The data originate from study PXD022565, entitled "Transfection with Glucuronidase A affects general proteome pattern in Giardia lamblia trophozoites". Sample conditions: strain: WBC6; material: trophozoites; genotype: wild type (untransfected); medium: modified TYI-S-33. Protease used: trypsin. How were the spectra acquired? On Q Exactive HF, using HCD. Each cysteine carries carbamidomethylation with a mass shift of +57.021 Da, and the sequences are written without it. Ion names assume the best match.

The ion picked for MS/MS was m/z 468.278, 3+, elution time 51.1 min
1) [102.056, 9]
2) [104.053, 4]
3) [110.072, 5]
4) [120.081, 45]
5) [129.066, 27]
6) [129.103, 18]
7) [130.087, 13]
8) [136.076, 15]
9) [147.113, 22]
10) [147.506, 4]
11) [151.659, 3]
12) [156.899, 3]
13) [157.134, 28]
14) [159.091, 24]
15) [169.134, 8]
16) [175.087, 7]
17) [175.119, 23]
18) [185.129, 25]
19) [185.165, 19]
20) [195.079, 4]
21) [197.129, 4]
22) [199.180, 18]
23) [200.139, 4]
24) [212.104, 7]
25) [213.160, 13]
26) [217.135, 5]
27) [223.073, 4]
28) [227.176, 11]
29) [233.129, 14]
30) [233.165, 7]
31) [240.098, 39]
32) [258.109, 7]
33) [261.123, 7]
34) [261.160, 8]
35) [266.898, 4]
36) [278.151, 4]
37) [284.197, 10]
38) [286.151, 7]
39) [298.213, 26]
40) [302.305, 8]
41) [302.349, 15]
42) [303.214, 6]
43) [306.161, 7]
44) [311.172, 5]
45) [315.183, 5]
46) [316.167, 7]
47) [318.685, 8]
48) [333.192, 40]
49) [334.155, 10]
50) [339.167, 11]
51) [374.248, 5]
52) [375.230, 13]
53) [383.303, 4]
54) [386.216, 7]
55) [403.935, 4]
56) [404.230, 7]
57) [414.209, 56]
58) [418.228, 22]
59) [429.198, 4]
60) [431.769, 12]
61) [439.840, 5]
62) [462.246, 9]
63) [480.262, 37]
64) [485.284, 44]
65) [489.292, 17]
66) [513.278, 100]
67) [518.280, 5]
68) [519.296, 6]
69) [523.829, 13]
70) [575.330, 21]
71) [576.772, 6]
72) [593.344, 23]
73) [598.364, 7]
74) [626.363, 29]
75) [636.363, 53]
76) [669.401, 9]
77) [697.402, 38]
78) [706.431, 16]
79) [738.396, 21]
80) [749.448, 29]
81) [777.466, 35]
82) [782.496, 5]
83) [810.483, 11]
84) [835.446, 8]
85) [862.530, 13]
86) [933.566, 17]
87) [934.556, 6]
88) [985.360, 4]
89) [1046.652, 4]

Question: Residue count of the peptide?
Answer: 11 residues long.

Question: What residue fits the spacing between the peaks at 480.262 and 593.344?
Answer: The step is 113.082; leucine or isoleucine (L/I) has residue mass 113.084 and matches it.

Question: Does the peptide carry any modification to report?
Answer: No, nothing to report.

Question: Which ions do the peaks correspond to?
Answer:
147.113 → y1 +K
333.192 → y2 +W
480.262 → y3 +F
593.344 → y4 +I
706.431 → y5 +L
777.466 → y6 +A
286.151 → b2 +RE
414.209 → b3 +Q
513.278 → b4 +V
626.363 → b5 +L
697.402 → b6 +A
810.483 → b7 +L
129.103 → y1-H2O
130.087 → y1-NH3
315.183 → y2-H2O
316.167 → y2-NH3
462.246 → y3-H2O
575.330 → y4-H2O
386.216 → a3
485.284 → a4
598.364 → a5
669.401 → a6
284.197 → internal-VLA
298.213 → internal-LAL
102.056 → Imm-E
120.081 → Imm-F
159.091 → Imm-W

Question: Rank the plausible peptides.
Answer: REQVLALIFWK - 90%